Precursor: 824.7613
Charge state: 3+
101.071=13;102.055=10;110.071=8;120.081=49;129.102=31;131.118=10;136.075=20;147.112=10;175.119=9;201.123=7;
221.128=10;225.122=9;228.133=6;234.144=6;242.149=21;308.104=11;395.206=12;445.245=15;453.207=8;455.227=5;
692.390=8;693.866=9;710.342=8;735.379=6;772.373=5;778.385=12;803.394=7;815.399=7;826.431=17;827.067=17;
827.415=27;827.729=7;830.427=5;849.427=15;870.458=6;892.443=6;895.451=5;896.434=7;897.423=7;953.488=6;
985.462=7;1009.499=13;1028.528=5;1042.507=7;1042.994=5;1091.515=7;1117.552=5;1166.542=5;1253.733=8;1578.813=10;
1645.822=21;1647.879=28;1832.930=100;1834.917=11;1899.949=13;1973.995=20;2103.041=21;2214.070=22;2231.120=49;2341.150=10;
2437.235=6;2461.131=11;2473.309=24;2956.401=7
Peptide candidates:
1. LQQENSILRDALNQATSQVESK (prob. 0.90)
Calculated monoisotopic mass: 2471.2616 Da; Precursor error: +0.2 ppm; Bonds covered: 9 of 21; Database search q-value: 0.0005; Residues the ladder does not order: L1-Q2, N5-I7, L8-L12, N13-Q14, T16-E20
Fragment ions: immonium Q (101.071) | immonium E (102.055) | y1-H2O (129.102) | y1 (147.112) | b2-NH3 (225.122) | y2 (234.144) | b2 (242.149) | y7 (778.385) | y15²⁺ (830.427) | y8 (849.427) | y10 (1091.515) | y18 (1973.995) | y19 (2103.041) | y20-NH3 (2214.070) | y20 (2231.120) | y21-H2O (2341.150)

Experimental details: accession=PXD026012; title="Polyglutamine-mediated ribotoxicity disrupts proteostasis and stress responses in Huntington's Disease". The study's record names Homo sapiens and Mus musculus. Proteins were cut into peptides with trypsin. Fragments with a clear isotope pattern were recalculated as singly charged ions.